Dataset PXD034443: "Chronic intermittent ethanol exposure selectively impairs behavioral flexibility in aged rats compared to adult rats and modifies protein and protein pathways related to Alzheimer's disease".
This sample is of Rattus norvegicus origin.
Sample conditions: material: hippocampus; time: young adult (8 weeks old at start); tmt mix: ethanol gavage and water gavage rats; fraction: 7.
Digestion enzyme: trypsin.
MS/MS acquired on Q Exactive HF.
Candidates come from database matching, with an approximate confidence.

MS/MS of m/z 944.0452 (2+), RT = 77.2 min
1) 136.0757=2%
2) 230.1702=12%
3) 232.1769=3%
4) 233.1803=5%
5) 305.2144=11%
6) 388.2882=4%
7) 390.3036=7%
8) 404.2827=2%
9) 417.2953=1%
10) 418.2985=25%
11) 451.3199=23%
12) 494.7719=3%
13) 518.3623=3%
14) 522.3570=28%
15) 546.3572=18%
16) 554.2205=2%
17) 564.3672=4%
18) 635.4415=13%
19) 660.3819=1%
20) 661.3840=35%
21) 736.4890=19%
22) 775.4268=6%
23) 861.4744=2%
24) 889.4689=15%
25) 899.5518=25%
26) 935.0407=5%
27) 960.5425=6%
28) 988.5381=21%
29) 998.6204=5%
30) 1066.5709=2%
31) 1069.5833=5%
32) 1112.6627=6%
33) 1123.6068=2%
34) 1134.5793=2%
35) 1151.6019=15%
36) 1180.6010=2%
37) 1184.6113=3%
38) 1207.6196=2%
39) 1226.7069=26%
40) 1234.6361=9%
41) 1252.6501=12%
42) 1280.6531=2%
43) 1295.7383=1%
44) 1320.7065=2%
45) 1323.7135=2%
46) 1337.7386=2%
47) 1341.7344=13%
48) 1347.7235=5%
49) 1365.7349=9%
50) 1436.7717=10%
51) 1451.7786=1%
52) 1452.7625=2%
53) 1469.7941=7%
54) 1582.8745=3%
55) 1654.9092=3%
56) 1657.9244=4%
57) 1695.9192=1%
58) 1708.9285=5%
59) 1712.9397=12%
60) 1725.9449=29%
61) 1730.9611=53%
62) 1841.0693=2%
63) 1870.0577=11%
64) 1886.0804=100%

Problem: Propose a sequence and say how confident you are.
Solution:
#1 [+304.2071]-LQN[+0.9840]NNVYTIAK[+304.2071], probability 99%

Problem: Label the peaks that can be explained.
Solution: y1 451.3199; y2 522.3570; y3 635.4415; y4 736.4890; y5 899.5518; y6 998.6204; y7 1112.6627; y8 1226.7069; y9 1341.7344; y10 1469.7941; b1 418.2985; b2 546.3572; b3 661.3840; b4 775.4268; b5 889.4689; b6 988.5381; b7 1151.6019; b8 1252.6501; b9 1365.7349; b10 1436.7717; y9-H2O 1323.7135; y10-H2O 1451.7786; y10-NH3 1452.7625; b7-NH3 1134.5793; b8-H2O 1234.6361; b9-H2O 1347.7235; a1 390.3036; a2 518.3623; a5 861.4744; a6 960.5425; a7 1123.6068; a9 1337.7386; precursor-H2O++ 935.0407; imm Y 136.0757; whole tag 305.2144

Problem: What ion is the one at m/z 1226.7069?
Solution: The annotation at m/z 1226.7069 is y8, which stands for the last 8 residues (NNVYTIAK), charge 1+.

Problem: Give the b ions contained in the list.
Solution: b1, b2, b3, b4, b5, b6, b7, b8, b9 and b10.

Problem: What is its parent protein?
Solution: AP-2 complex subunit beta (Ap2b1, P62944), residues 868 to 878.